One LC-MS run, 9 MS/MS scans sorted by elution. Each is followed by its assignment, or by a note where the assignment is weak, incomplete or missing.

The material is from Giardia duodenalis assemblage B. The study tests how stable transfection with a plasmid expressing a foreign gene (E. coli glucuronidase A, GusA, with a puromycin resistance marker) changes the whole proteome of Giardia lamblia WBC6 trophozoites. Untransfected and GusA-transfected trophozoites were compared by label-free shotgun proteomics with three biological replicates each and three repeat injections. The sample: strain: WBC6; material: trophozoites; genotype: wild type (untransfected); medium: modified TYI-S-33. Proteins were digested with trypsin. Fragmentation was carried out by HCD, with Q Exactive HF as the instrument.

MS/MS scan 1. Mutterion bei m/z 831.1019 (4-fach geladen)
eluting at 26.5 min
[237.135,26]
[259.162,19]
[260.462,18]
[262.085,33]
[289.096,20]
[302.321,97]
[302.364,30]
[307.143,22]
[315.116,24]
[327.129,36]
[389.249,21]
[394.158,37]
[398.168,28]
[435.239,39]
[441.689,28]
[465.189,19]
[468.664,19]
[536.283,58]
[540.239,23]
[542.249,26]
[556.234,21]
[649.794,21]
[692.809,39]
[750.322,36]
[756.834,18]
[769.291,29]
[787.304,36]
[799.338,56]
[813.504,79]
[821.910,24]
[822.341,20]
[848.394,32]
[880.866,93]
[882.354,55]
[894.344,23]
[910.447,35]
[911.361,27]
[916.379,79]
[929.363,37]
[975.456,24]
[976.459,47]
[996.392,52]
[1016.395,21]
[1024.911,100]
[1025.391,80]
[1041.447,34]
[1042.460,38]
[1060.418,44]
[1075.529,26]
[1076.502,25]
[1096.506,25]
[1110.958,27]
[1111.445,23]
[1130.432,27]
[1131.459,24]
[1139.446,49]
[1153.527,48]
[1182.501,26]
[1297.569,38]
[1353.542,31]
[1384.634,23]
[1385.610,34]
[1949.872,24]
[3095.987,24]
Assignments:
m/z 435.239: y3+ +C[Carbamidomethyl]KK
m/z 536.283: y4+ +T
m/z 910.447: y7+ +TC[Carbamidomethyl]L
m/z 1096.506: y9+ +GE
m/z 1153.527: y10+ +G
m/z 1297.569: y12+ +GS
m/z 1384.634: y13+ +S
m/z 692.809: y13++
m/z 750.322: y14++ +D
m/z 880.866: y16++ +TC[Carbamidomethyl]
m/z 916.379: y17++ +A
m/z 996.392: y18++ +C[Carbamidomethyl]
m/z 1024.911: y19++ +G
m/z 1060.418: y20++ +A
m/z 1110.958: y21++ +T
m/z 1139.446: y22++ +G
m/z 540.239: b6+
m/z 929.363: b9+ +C[Carbamidomethyl]QT
m/z 1042.460: b10+ +L
m/z 1016.395: y19-NH3++
m/z 1130.432: y22-H2O++
m/z 911.361: b9-H2O+
m/z 1182.501: b12-H2O+
m/z 262.085: internal TC[Carbamidomethyl]
m/z 289.096: internal C[Carbamidomethyl]Q
m/z 327.129: internal PDN
m/z 398.168: internal APDN
Putative peptide: AAPDNAC[Carbamidomethyl]QTLGTAGC[Carbamidomethyl]ATC[Carbamidomethyl]DSGSGGETC[Carbamidomethyl]LTC[Carbamidomethyl]KK picked at isotope +2 (99%)

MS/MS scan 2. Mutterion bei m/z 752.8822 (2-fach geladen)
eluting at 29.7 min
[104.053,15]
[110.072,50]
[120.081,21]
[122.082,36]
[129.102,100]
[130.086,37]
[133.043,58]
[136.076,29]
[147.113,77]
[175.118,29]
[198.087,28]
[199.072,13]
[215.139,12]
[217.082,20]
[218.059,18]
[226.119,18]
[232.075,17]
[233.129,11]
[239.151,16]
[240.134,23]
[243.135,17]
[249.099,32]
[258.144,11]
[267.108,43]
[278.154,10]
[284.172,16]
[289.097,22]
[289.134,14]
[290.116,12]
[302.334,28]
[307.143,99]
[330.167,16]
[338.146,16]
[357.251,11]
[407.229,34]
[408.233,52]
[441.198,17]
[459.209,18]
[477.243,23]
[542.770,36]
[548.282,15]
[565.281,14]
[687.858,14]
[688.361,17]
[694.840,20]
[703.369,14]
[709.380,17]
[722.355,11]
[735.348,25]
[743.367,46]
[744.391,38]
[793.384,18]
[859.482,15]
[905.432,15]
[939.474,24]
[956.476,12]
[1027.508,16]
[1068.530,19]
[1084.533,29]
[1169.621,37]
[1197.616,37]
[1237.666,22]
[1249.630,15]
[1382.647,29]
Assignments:
m/z 147.113: y1+ +K
m/z 307.143: y2+ +C[Carbamidomethyl]
m/z 548.282: y5+ +AGL
m/z 939.474: y8+ +PFF
m/z 687.858: y12++
m/z 267.108: b2+ +EH
m/z 338.146: b3+ +A
m/z 565.281: b5+ +AR
m/z 956.476: b8+ +PFF
m/z 1027.508: b9+ +A
m/z 1084.533: b10+ +G
m/z 542.770: b10++
m/z 1197.616: b11+ +L
m/z 129.102: y1-H2O+
m/z 130.086: y1-NH3+
m/z 289.134: y2-H2O+
m/z 290.116: y2-NH3+
m/z 249.099: b2-H2O+
m/z 1169.621: a11+
m/z 743.367: precursor-H2O++
m/z 110.072: immonium H
m/z 120.081: immonium F
m/z 133.043: immonium C(cam)
m/z 688.361: y12++ iso1
Putative peptide: EHAARPFFAGLC[Carbamidomethyl]K picked at isotope +1 (99%)

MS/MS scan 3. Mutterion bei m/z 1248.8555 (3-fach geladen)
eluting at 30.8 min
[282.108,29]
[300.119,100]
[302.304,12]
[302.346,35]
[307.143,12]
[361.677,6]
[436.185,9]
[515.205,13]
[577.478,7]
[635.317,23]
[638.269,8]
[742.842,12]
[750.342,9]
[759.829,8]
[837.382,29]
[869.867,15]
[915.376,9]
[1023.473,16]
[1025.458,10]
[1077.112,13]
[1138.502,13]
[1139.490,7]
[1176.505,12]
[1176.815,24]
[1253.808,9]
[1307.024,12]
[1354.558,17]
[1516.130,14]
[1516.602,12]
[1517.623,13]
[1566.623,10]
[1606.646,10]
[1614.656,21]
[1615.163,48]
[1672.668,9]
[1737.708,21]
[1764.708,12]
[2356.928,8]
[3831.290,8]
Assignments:
m/z 307.143: y2+ +C[Carbamidomethyl]K
m/z 436.185: y3+ +E
m/z 635.317: y5+ +AK
m/z 750.342: y6+ +D
m/z 837.382: y7+ +S
m/z 1023.473: y9+ +SV
m/z 1138.502: y10+ +D
m/z 1354.558: y12+ +TD
m/z 1517.623: y13+ +Y
m/z 1737.708: y15+ +GY
m/z 2356.928: y21+
m/z 1516.130: y28++
m/z 1566.623: y29++ +T
m/z 1615.163: y30++ +P
m/z 1672.668: y31++ +D
m/z 1764.708: y33++ +PS
m/z 1176.815: y33+++
m/z 515.205: b5+
m/z 1606.646: y30-NH3++
m/z 282.108: internal PSD-H2O
m/z 300.119: internal PSD
Putative peptide: TNPSDPTGTC[Carbamidomethyl]VSAVDC[Carbamidomethyl]Q[Deamidated]GSAGYYTDDSVSDAKEC[Carbamidomethyl]K picked at isotope +1 (75%); or TNPSDPTGTC[Carbamidomethyl]VSAVDC[Carbamidomethyl]QGSAGYYTDDSVSDAKEC[Carbamidomethyl]K picked at isotope +2 (15%)
The extra dalton could be deamidation or an isotope peak.

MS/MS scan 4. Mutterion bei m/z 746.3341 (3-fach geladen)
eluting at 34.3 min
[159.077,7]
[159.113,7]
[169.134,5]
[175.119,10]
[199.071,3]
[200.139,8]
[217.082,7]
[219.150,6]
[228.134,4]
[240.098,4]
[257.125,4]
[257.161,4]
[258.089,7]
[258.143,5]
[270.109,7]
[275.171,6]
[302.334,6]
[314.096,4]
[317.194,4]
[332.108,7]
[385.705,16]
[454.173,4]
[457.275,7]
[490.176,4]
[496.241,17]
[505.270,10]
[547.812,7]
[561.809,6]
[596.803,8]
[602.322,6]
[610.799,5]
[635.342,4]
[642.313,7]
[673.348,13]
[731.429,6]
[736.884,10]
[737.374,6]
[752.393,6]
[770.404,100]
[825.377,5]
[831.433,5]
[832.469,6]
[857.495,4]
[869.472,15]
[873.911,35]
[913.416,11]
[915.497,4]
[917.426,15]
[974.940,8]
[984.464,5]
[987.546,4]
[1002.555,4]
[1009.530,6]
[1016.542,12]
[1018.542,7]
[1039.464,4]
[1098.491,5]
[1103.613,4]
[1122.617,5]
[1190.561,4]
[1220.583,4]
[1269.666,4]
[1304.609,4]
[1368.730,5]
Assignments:
m/z 175.119: y1+ +R
m/z 831.433: y6+
m/z 825.377: y13++
m/z 873.911: y14++ +P
m/z 917.426: y15++ +S
m/z 974.940: y16++ +D
m/z 1039.464: y17++ +E
m/z 159.077: b2+ +AS
m/z 490.176: b5+ +EDS
m/z 270.109: b3-H2O+
Putative peptide: ASEDSPC[Carbamidomethyl]PLTMTDEELRER picked at isotope +1 (90%)

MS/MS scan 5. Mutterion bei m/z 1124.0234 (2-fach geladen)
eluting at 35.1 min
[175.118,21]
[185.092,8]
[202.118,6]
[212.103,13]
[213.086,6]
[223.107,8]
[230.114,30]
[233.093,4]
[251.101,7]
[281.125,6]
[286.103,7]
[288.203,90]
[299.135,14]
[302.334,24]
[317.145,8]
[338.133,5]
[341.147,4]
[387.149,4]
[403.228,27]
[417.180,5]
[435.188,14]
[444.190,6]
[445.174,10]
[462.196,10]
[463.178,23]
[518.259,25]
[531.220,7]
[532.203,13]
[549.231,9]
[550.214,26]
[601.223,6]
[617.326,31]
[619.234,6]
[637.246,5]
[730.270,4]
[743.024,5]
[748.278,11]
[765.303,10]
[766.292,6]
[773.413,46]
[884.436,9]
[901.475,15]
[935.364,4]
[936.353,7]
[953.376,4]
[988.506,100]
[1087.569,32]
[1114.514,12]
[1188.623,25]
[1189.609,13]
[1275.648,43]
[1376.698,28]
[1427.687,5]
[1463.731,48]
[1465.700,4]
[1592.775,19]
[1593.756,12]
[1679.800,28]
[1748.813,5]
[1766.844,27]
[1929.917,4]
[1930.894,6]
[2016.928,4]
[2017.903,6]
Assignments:
m/z 175.118: y1+ +R
m/z 288.203: y2+ +L
m/z 403.228: y3+ +D
m/z 518.259: y4+ +D
m/z 617.326: y5+ +V
m/z 773.413: y7+ +GV
m/z 901.475: y8+ +Q
m/z 988.506: y9+ +S
m/z 1087.569: y10+ +V
m/z 1188.623: y11+ +T
m/z 1275.648: y12+ +S
m/z 1376.698: y13+ +T
m/z 1463.731: y14+ +S
m/z 1592.775: y15+ +E
m/z 1679.800: y16+ +S
m/z 1766.844: y17+ +S
m/z 1929.917: y18+ +Y
m/z 2016.928: y19+ +S
m/z 230.114: b2+ +QT
m/z 317.145: b3+ +S
m/z 884.436: y8-NH3+
m/z 1748.813: y17-H2O+
m/z 212.103: b2-H2O+
m/z 213.086: b2-NH3+
m/z 299.135: b3-H2O+
m/z 462.196: b4-H2O+
m/z 463.178: b4-NH3+
m/z 549.231: b5-H2O+
m/z 550.214: b5-NH3+
m/z 637.246: b6-NH3+
m/z 765.303: b7-H2O+
m/z 766.292: b7-NH3+
m/z 953.376: b9-H2O+
m/z 202.118: a2+
m/z 1114.514: precursor-H2O++
m/z 223.107: internal SY-CO
m/z 233.093: internal SY-H2O
m/z 251.101: internal SY
m/z 338.133: internal SYS
Putative peptide: QTSYSSESTSTVSQGVVDDLR picked at isotope +1 (99%)

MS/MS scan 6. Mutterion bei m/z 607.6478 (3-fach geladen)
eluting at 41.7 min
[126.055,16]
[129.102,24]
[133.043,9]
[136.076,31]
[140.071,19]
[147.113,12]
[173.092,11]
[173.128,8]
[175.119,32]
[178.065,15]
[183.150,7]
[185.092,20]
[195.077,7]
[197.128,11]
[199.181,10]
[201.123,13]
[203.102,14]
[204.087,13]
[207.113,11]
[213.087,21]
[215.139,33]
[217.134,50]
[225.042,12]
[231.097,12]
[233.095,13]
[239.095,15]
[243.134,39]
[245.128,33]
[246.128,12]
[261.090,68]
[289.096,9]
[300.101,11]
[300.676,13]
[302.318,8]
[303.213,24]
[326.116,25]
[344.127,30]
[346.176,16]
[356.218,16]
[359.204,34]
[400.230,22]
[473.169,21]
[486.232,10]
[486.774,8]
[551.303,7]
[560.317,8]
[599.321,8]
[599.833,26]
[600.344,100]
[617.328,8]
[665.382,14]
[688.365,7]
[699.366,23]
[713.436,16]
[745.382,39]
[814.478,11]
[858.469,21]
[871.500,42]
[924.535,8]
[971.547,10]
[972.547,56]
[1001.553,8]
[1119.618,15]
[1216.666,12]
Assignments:
m/z 175.119: y1+ +R
m/z 303.213: y2+ +K
m/z 600.344: y5+ +PAE
m/z 300.676: y5++
m/z 713.436: y6+ +L
m/z 814.478: y7+ +T
m/z 871.500: y8+ +G
m/z 972.547: y9+ +T
m/z 486.774: y9++
m/z 1119.618: y10+ +F
m/z 560.317: y10++
m/z 1216.666: y11+ +P
m/z 665.382: y12++ +L
m/z 231.097: b2+ +ET
m/z 551.303: y10-H2O++
m/z 599.833: y11-H2O++
m/z 213.087: b2-H2O+
m/z 344.127: b3-H2O+
m/z 473.169: b4-H2O+
m/z 203.102: a2+
m/z 346.176: internal PFT
m/z 617.328: internal PFTGTL
Putative peptide: ETMELPFTGTLPAEKR picked at isotope +1 (99%)

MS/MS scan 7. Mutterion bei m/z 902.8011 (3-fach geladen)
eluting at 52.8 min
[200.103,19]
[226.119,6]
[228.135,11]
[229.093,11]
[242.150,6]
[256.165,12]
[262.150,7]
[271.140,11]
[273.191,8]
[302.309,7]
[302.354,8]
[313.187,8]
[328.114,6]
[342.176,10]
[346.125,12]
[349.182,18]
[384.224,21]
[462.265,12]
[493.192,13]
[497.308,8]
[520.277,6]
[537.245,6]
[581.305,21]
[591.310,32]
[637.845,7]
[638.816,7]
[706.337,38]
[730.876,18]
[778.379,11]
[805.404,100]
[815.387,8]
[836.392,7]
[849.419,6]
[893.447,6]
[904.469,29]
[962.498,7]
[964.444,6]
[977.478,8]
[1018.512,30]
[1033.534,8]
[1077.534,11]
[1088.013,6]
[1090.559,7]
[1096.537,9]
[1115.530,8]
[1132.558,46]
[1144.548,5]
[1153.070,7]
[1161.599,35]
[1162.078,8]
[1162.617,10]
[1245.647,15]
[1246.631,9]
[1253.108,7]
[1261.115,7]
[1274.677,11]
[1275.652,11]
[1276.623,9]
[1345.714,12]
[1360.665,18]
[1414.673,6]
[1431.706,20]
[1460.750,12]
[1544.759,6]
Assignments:
m/z 262.150: y2+ +SR
m/z 349.182: y3+ +S
m/z 462.265: y4+ +L
m/z 591.310: y5+ +E
m/z 706.337: y6+ +D
m/z 805.404: y7+ +V
m/z 904.469: y8+ +V
m/z 1018.512: y9+ +N
m/z 1132.558: y10+ +N
m/z 1245.647: y11+ +L
m/z 1360.665: y12+ +D
m/z 1431.706: y13+ +A
m/z 256.165: b3+ +LAA
m/z 384.224: b4+ +Q
m/z 497.308: b5+ +L
m/z 962.498: b9+
m/z 1033.534: b10+ +A
m/z 1161.599: b11+ +Q
m/z 581.305: b11++
m/z 1274.677: b12+ +I
m/z 637.845: b12++
m/z 1345.714: b13+ +A
m/z 1460.750: b14+ +D
m/z 730.876: b14++
m/z 1115.530: y10-NH3+
m/z 1414.673: y13-NH3+
m/z 1096.537: y20-NH3++
m/z 1153.070: y21-NH3++
m/z 200.103: internal AQ
m/z 228.135: internal LN
m/z 229.093: internal NN
m/z 242.150: internal QL
m/z 271.140: internal AAQ
m/z 313.187: internal AQL
m/z 342.176: internal LNN
Putative peptide: LAAQLQEAHAQIADLNNVVDELSSR picked at isotope +1 (99%)

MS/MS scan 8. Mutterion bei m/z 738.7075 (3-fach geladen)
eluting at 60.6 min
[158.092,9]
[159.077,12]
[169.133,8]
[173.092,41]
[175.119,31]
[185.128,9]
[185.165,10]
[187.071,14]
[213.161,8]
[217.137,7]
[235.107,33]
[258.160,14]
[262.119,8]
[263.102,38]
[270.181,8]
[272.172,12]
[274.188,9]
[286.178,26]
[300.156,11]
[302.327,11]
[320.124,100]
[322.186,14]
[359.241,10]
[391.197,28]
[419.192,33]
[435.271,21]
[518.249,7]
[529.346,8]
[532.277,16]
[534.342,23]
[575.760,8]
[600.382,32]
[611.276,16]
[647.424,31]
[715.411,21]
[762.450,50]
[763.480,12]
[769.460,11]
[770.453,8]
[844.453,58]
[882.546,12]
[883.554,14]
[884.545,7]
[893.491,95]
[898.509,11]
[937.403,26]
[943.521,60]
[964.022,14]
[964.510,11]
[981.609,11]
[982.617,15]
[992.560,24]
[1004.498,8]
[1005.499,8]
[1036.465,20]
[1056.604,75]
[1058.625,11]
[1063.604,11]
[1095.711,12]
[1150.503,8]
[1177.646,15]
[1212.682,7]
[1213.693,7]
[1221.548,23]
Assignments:
m/z 175.119: y1+ +R
m/z 322.186: y2+ +F
m/z 435.271: y3+ +L
m/z 534.342: y4+ +V
m/z 647.424: y5+ +L
m/z 762.450: y6+ +D
m/z 893.491: y7+ +M
m/z 992.560: y8+ +V
m/z 1063.604: y9+ +A
m/z 1177.646: y10+ +N
m/z 187.071: b2+ +DA
m/z 300.156: b3+ +L
m/z 937.403: b8+
m/z 1036.465: b9+ +V
m/z 1150.503: b10+ +N
m/z 575.760: b10++
m/z 1221.548: b11+ +A
m/z 611.276: b11++
m/z 158.092: y1-NH3+
m/z 159.077: a2+
Putative peptide: DALEQHNEVNAVMDLVLFR picked at isotope +1 (99%)

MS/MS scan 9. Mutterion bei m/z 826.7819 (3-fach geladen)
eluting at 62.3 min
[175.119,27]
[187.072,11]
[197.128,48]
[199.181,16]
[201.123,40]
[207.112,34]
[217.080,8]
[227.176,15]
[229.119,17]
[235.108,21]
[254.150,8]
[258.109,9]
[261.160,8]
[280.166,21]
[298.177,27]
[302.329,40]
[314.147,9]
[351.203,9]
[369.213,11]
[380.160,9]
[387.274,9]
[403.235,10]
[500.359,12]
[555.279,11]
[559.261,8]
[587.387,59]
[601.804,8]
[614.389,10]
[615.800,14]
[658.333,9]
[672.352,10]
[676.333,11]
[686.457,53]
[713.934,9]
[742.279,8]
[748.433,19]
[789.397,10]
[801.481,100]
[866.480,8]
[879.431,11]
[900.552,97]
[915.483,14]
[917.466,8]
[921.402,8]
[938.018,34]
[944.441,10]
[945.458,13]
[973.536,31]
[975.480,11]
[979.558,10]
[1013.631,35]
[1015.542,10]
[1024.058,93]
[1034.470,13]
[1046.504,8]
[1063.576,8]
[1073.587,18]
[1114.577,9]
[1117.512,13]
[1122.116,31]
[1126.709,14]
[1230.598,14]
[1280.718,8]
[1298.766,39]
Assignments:
m/z 175.119: y1+ +R
m/z 387.274: y3+ +LV
m/z 500.359: y4+ +L
m/z 587.387: y5+ +S
m/z 686.457: y6+ +V
m/z 801.481: y7+ +D
m/z 900.552: y8+ +V
m/z 1013.631: y9+ +L
m/z 1126.709: y10+ +L
m/z 1298.766: y12+ +GD
m/z 713.934: y13++ +K
m/z 938.018: y17++
m/z 973.536: y18++ +A
m/z 1024.058: y19++ +T
m/z 1073.587: y20++ +V
m/z 1122.116: y21++ +P
m/z 235.108: b2+ +FS
m/z 789.397: b15++
m/z 1015.542: y19-NH3++
m/z 314.147: b3-H2O+
m/z 207.112: a2+
m/z 187.072: internal GE
m/z 197.128: internal PV
m/z 199.181: internal LL-CO
m/z 201.123: internal VT
m/z 227.176: internal LL
m/z 229.119: internal DL
m/z 258.109: internal AGE
m/z 280.166: internal PVT-H2O
m/z 298.177: internal PVT
m/z 369.213: internal PVTA
m/z 555.279: internal PVTAGE
Putative peptide: FSPVTAGEFDKGDLLVDVSLLVR picked at isotope +1 (99%)